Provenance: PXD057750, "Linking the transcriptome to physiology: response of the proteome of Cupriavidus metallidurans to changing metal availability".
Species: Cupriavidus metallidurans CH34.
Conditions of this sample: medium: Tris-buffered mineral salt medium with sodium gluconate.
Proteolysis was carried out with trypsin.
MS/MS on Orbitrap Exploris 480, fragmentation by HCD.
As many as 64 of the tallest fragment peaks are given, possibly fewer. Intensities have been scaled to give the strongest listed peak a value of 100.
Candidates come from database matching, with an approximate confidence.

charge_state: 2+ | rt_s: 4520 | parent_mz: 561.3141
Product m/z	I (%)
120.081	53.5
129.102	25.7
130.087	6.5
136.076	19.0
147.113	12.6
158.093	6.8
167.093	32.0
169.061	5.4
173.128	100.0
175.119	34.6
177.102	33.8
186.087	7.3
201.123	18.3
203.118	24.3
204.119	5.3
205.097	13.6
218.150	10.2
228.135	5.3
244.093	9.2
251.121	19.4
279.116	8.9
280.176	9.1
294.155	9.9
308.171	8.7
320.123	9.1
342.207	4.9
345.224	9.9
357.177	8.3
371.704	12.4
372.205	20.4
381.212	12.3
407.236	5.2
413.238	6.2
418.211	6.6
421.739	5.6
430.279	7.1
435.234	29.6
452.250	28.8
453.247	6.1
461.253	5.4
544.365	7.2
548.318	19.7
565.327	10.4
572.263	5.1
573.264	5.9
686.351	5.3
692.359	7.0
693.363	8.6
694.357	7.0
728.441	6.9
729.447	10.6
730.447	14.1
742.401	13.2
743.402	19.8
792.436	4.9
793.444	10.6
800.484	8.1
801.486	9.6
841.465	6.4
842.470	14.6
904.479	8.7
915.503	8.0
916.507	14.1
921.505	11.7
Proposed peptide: TVQDLIAYAK, 99%
Mods: none; Chemical formula: C51H84N12O16; Error: +0.7 ppm; Cleavages seen: 7 of 9; Protein: Extra-cytoplasmic solute receptor (bugT, Q1LDR1); Residues: 128-137; Order not fixed by the main ion series: T1-V2, D4-L5
Peak labels: 129.10 y1-H2O, 130.09 y1-NH3, 136.08 imm Y, 147.11 y1, 173.13 a2, 201.12 b2, 218.15 y2, 357.18 internal QDL, 381.21 y3, 413.24 internal DLIA, 452.25 y4, 461.25 y8++, 565.33 y5, 793.44 y7, 904.48 b8, 921.51 y8